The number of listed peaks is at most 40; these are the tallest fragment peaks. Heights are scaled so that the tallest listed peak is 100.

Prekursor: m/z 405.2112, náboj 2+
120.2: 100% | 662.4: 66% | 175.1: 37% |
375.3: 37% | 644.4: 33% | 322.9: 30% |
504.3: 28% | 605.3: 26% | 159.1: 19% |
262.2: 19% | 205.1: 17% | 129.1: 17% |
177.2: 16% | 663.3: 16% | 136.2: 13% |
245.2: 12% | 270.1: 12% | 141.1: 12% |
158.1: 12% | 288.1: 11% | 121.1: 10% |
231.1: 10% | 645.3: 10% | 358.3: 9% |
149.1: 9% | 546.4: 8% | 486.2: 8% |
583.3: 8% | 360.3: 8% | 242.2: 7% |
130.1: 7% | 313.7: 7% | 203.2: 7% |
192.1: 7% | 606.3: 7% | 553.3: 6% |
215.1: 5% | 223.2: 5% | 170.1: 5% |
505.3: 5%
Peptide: FGTELSR
Confidence in the match: very high, 99%
PTMs: none
Calculated monoisotopic mass: 808.4079 Da
Precursor error: -0.1 ppm
Matched intensity: 51%
Bonds covered: 6 of 6
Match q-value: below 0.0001
Protein: Medium/long-chain-fatty-acid--[acyl-carrier-protein] ligase MbtM (mbtM, A0QUA1)
Location: 291-297
Precursor neutral mass: 808.408 Da
Stretches of unproven order: none
Peak annotations: 158.1 = y1-NH3, 175.1 = y1, 177.2 = a2, 205.1 = b2, 245.2 = y2-NH3, 262.2 = y2, 288.1 = b3-H2O, 322.9 = y6-H2O 2+, 358.3 = y3-NH3, 375.3 = y3, 504.3 = y4, 505.3 = y4 M+1, 605.3 = y5, 606.3 = y5 M+1, 662.4 = y6, 663.3 = y6 M+1

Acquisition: Origin (species): Mycolicibacterium smegmatis. Sample conditions: material: whole cells; medium: Middlebrook 7H9; time: mid-exponential phase (OD600 0.8); genotype: wild type. Proteins were proteolysed with trypsin. Mass spectrometer: Orbitrap Fusion. Fragment masses are of low resolution, good to about 0.5 m/z.